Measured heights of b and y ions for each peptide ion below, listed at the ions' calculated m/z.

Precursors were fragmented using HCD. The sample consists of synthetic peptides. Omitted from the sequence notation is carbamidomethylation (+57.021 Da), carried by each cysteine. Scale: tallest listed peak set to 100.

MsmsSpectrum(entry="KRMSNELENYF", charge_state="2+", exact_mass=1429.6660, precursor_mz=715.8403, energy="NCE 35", mz=np.array([166.0863, 285.2033, 309.1630, 329.1496, 373.6843, 430.2263, 443.1925, 494.7477, 503.2759, 551.7691, 617.3188, 633.3008, 746.3614, 859.4454, 988.4880, 1102.5310, 1265.5942]), intensity=np.array([64, 17, 3, 100, 50, 55, 4, 65, 8, 77, 27, 26, 90, 45, 79, 84, 4]), annotation=["y1", "b2", "b5++", "y2", "b6++", "b7++", "y3", "b8++", "b4", "b9++", "b5", "b10++", "b6", "b7", "b8", "b9", "b10"])

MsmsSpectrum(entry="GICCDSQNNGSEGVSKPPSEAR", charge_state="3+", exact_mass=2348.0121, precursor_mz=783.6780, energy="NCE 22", mz=np.array([171.1128, 246.1561, 328.6718, 331.1435, 436.2352, 491.1741, 514.2802, 606.2010, 650.8282, 656.3362, 707.8497, 764.8712, 821.2916, 828.9005, 872.4164, 929.9299, 1009.9453, 1089.9606]), intensity=np.array([14, 7, 7, 50, 14, 7, 7, 14, 14, 36, 21, 50, 7, 21, 57, 57, 100, 50]), annotation=["b2", "y2", "y6++", "b3", "y8++", "b4", "y10++", "b5", "y13++", "y6", "y14++", "y15++", "b7", "y16++", "y17++", "y18++", "y19++", "y20++"])

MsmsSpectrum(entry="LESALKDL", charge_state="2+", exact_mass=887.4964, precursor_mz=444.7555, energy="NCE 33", mz=np.array([132.1019, 243.1339, 247.1288, 330.1660, 375.2238, 401.2031, 488.3079, 559.3450, 646.3770, 757.4091, 775.4196]), intensity=np.array([10, 73, 7, 9, 100, 9, 34, 15, 67, 18, 24]), annotation=["y1", "b2", "y2", "b3", "y3", "b4", "y4", "y5", "y6", "b7", "y7"])